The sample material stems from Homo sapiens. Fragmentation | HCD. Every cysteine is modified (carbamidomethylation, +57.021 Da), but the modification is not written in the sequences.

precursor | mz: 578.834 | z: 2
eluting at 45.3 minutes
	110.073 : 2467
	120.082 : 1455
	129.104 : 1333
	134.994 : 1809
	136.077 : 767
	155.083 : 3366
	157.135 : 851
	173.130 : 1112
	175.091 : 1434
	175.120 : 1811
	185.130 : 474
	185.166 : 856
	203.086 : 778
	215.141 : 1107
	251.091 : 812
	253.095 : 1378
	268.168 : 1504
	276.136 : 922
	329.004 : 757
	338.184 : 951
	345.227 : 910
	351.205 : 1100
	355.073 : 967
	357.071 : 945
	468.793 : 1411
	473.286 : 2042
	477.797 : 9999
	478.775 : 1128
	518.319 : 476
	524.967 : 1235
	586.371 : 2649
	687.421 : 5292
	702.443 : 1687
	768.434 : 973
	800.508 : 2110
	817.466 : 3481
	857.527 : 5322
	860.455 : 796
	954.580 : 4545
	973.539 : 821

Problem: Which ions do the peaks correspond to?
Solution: 175.120 -> y1+; 345.227 -> y3+; 473.286 -> y4+; 586.371 -> y5+; 687.421 -> y6+; 800.508 -> y7+; 857.527 -> y8+; 954.580 -> y9+; 477.797 -> y9++; 203.086 -> b2+; 468.793 -> y9-H2O++; 175.091 -> a2+; 155.083 -> PG internal; 215.141 -> LT internal; 268.168 -> PGL internal

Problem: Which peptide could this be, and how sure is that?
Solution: MAPGLTIQAVR
ID confidence: 99%